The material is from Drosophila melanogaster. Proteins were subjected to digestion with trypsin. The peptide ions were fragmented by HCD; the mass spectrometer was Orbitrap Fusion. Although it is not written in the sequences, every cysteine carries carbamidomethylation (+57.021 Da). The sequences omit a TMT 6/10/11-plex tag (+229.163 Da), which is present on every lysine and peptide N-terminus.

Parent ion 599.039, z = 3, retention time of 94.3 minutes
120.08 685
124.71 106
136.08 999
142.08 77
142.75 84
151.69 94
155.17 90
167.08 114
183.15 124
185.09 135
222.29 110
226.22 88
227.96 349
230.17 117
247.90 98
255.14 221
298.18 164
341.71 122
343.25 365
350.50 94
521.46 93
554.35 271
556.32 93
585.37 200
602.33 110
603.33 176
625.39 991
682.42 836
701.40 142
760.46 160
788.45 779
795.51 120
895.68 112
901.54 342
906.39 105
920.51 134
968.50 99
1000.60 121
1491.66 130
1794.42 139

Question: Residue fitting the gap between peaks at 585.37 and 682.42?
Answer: Gap 97.05: proline (P), residue mass 97.05.

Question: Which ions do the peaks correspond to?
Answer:
m/z 136.08: immonium Y
m/z 167.08: internal PS-H2O
m/z 185.09: internal PS
m/z 230.17: whole tag
m/z 255.14: y2-NH3
m/z 298.18: internal LPS
m/z 341.71: y6(2+)
m/z 343.25: b1
m/z 554.35: b3
m/z 585.37: y5
m/z 625.39: b4
m/z 682.42: y6
m/z 760.46: a5
m/z 788.45: b5
m/z 795.51: y7
m/z 901.54: b6
m/z 1000.60: b7

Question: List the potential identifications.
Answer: LPNAYIVLPSLLPR, 0.99

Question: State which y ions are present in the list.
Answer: y5, y6 and y7.

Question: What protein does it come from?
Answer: Platelet-activating factor acetylhydrolase IB subunit beta homolog (Paf-AHalpha, Q9VXP4), residues 124 to 137.

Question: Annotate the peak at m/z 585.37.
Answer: mz=585.37; ion=y5; description=the last 5 residues (SLLPR), charge 1+